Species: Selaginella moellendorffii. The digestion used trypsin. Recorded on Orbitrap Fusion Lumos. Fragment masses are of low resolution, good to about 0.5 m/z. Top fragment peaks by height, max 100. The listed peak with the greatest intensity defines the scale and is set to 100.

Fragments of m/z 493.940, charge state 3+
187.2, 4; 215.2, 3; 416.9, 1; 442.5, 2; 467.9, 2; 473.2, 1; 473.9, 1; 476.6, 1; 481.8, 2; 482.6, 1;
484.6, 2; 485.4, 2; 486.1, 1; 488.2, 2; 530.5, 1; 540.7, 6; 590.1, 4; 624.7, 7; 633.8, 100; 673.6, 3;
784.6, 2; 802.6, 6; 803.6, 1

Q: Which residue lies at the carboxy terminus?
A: K, that is, lysine.

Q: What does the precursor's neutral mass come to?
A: Result 1478.798 Da; calc: (m/z − 1.00728) × 3.

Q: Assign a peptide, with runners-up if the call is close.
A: TLSVYKEEGVQVK (0.99)

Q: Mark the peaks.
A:
187.2,a2+
215.2,b2+
488.2,precursor-H2O+++
540.7,y9++
590.1,y10++
633.8,y11++